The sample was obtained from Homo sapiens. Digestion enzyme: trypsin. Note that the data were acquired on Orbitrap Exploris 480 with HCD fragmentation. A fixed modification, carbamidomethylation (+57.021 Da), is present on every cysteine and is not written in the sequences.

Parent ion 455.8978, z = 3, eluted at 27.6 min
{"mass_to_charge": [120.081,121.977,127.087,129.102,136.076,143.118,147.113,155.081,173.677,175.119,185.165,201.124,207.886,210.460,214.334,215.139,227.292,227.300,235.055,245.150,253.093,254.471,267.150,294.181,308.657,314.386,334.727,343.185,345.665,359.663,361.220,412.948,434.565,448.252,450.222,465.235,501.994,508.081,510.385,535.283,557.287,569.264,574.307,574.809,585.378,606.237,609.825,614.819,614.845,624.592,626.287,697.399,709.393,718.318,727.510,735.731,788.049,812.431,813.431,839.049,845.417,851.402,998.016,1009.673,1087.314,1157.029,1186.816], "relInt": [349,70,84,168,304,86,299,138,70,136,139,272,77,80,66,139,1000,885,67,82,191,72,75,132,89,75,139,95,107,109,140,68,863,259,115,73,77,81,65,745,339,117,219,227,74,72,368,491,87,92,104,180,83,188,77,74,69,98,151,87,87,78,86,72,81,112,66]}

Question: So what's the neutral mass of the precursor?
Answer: Computed: 1364.672 Da. Method: (m/z − 1.00728) × 3.

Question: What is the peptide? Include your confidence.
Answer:
  M[Oxidation]AN[Deamidated]RDLLSSVSR, 0.95

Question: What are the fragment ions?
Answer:
m/z 155.08: b2-CH4SO
m/z 175.12: y1
m/z 359.66: b6++
m/z 361.22: y3
m/z 434.57: precursor-CH4SO+++
m/z 448.25: y4
m/z 450.22: precursor-NH3+++
m/z 535.28: y5
m/z 574.31: y10++
m/z 574.81: y10++ M+1
m/z 609.83: y11++
m/z 718.32: b6

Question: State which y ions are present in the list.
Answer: y1, y3, y4, y5, y10 and y11.

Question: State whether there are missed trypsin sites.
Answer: 1, after R4.

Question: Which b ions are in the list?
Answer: b6.